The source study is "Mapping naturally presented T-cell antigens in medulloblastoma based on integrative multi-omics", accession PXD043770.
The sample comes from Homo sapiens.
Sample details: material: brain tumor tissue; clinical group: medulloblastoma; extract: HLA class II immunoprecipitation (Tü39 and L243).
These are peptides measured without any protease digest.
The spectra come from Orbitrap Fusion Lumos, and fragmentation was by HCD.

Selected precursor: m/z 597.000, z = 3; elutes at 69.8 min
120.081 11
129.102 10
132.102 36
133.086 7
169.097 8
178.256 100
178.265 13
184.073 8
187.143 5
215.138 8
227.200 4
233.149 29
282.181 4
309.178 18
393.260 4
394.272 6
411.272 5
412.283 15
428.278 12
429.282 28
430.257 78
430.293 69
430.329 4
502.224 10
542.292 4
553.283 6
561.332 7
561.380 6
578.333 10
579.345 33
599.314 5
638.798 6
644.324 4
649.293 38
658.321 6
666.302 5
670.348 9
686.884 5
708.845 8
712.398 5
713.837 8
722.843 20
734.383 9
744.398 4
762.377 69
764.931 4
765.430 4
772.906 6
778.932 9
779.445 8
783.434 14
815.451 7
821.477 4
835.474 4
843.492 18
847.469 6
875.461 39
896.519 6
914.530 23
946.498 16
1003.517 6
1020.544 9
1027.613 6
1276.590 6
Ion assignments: imm F (120.081), y1 (132.102), b4 (502.224), b5 (649.293), b12^2 (686.884), a6 (734.383), b13^2 (744.398), b6 (762.377), b14^2 (772.906), y8 (843.492), a7 (847.469), b7 (875.461), y9-H2O (896.519), y9 (914.530), b8 (946.498), b9 (1003.517), y10 (1027.613)
Call: RSEEFLIAGKLQDGLL
Match confidence: almost certain, 99%
Calculated monoisotopic mass: 1787.9781 Da | Cleavages seen: 10 of 15 | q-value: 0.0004 | Source protein: Metalloproteinase inhibitor 1 (TIMP1, P01033) | Location: 102-117 | Taxon: Homo sapiens | Observed mass: 1787.978 Da